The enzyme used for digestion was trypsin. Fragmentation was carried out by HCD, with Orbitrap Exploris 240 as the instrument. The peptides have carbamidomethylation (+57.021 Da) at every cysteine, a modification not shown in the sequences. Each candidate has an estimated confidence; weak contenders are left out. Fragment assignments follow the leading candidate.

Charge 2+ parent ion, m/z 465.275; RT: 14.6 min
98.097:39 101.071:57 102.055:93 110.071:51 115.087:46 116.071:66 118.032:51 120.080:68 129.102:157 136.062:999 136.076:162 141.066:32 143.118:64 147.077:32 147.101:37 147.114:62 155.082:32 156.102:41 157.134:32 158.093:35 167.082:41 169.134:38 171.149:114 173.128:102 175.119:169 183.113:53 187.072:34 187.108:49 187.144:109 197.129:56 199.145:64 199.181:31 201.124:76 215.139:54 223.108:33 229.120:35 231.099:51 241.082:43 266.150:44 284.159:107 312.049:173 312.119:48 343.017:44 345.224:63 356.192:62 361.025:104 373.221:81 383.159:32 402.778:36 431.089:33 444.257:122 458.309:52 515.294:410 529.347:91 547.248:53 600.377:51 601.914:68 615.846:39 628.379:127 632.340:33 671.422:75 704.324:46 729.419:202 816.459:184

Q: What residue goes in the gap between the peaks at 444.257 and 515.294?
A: That is a gap of 71.037, so it matches alanine (A) (residue mass 71.037).

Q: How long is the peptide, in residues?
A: Residues: 9.

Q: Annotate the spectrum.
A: y(5) 515.29, y(8) 816.46, y(1) 175.12, y(6) 628.38, y(4) 444.26, b(3)-H2O 284.16, a(2) 173.13, y(3) 373.22, b(2) 201.12, y(3)-NH3 356.19, b(2)-H2O 183.11, y(1)-NH3 158.09

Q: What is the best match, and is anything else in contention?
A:
1. ISTIAAPTR	99%

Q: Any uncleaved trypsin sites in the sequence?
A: It has none.

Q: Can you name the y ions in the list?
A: y1, y3, y4, y5, y6 and y8.